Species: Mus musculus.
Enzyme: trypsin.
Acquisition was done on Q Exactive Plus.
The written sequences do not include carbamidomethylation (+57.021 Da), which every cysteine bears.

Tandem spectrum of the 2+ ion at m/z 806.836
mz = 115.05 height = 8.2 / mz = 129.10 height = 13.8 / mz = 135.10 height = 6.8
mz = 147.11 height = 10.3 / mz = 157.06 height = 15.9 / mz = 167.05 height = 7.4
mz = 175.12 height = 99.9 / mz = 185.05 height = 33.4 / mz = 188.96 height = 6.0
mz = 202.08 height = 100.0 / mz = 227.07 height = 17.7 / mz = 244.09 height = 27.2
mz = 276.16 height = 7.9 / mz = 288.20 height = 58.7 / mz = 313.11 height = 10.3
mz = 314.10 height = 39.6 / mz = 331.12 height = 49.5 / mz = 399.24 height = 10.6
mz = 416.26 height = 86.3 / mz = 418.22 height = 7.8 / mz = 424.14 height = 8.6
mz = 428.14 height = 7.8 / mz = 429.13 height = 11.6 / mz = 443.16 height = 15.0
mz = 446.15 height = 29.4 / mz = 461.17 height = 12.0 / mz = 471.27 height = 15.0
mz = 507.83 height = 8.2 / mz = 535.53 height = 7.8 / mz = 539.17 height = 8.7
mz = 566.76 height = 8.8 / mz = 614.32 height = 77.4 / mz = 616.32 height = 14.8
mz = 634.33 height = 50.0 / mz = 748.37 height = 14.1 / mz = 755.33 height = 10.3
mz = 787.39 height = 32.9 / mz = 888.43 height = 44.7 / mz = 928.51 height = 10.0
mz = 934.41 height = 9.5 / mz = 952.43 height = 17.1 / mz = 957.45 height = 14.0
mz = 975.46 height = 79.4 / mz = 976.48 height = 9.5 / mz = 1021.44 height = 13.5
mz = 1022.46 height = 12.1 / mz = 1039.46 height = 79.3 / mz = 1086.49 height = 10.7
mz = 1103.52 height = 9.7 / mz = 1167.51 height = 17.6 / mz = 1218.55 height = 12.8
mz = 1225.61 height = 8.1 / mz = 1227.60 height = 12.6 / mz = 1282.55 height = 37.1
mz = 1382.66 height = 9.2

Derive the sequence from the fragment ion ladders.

Taking the precursor at m/z 806.836 with its charge of 2+, we get a neutral mass of 1611.657 Da.

y series from the C-terminal end, starting value H2O + H+ (19.018):
y1 175.12: +156.10 = R
y2 288.20: +113.08 = L/I
y3 416.26: +128.06 = Q
y? 634.33: +218.07 = a gap that fits A + M(+15.99), or M + S (order open)
y? 748.37: +114.04 = N
y? 952.43: +204.06 = a gap that fits G + M(+15.99) (order open)
y? 1039.46: +87.03 = S
y? 1167.51: +128.05 = Q
y? 1282.55: +115.04 = D
Beyond the last y ion, up to the whole peptide (MH+): 330.11 = a gap, left open

Start at 1.007 (a proton) and follow the b series from the N-terminus:
b2 202.08: +201.07 = a gap that fits N + S (order open)
b3 331.12: +129.04 = E
b4 446.15: +115.03 = D

What the steps support is [201.07]EDQS[204.06]N[218.07]QLR; they leave the rest open. L is written for L/I.

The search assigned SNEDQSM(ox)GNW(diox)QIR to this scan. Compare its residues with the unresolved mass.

The gap of 201.07 is SN, calculated 201.075.
The gap of 204.06 is M(ox)G, calculated 204.057.
The gap of 218.07 is W(diox), calculated 218.069.
Its calculated mass is 1611.658 Da, and the precursor gives 1611.657.

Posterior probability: 0.90
Fragment ions:
| m/z | ion |
|---|---|
| 175.12 | y1 |
| 185.05 | b2-NH3 |
| 202.08 | b2 |
| 244.09 | int. NE |
| 288.20 | y2 |
| 313.11 | b3-H2O |
| 314.10 | b3-NH3 |
| 331.12 | b3 |
| 399.24 | y3-NH3 |
| 416.26 | y3 |
| 428.14 | b4-H2O |
| 429.13 | b4-NH3 |
| 446.15 | b4 |
| 616.32 | y4-H2O |
| 634.33 | y4 |
| 748.37 | y5 |
| 888.43 | y7-CH4SO |
| 952.43 | y7 |
| 975.46 | y8-CH4SO |
| 1021.44 | y8-H2O |
| 1039.46 | y8 |
| 1103.52 | y9-CH4SO |
| 1167.51 | y9 |
| 1218.55 | y10-CH4SO |
| 1282.55 | y10 |